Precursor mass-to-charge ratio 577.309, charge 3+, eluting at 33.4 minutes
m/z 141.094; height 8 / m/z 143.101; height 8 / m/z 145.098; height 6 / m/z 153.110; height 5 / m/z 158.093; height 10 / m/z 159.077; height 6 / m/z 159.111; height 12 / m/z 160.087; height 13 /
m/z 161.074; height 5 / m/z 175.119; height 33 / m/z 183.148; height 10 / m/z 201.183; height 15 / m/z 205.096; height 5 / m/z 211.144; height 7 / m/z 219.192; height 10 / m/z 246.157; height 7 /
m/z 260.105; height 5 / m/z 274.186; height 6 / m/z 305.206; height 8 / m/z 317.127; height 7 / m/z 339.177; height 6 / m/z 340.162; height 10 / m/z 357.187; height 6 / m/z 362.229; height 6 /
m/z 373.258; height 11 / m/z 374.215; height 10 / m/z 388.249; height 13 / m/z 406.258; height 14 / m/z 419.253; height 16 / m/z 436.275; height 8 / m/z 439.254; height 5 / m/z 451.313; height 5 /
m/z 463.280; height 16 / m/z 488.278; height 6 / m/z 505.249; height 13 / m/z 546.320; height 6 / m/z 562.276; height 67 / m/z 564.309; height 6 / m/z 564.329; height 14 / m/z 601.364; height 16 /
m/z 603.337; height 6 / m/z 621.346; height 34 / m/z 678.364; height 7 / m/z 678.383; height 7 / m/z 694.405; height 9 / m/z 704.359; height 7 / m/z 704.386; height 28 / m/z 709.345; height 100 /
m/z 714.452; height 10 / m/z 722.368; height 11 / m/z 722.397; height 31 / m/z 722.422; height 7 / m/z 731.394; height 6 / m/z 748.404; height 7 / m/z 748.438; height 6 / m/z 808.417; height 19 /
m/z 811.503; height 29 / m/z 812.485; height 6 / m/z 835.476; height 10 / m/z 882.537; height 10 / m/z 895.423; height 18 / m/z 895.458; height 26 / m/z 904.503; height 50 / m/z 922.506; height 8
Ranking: {"[iTRAQ8plex]-TGTGTLSVFGMQAR": "99%"}
Monoisotopic mass: 1728.9136 Da
Intensity explained: 61%
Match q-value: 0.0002
Species: Mus musculus
Observed mass: 1728.905 Da
Order not fixed by the main ion series: none
Identified fragments:
y1-17: 158.09
internal GT: 159.08
y1: 175.12
internal FG: 205.10
y2: 246.16
internal MQ: 260.11
internal GMQ: 317.13
y3-17: 357.19
y3: 374.22
b1: 406.26
b2: 463.28
y4: 505.25
b3-18: 546.32
y5: 562.28
b3: 564.33
b4-18: 603.34
b4: 621.35
a5: 694.41
b5-18: 704.39
y6: 709.35
b5: 722.40
y7: 808.42
b6: 835.48
y8: 895.46
b7-18: 904.50
b7: 922.51

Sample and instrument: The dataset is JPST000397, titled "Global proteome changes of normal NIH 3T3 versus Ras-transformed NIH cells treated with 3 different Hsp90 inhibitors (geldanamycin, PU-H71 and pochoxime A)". Sample origin: Mus musculus. Experimental condition: material: cultured fibroblast cells; time: 24 h treatment; medium: DMEM with 10% fetal bovine serum; mixed in run: normal NIH-3T3 and Ras-transformed NIH-3T3 cells treated with vehicle (DMSO), geldanamycin, PU-H71 or pochoxime A. The peptides result from digestion with trypsin. Mass spectrometer: TripleTOF 5600.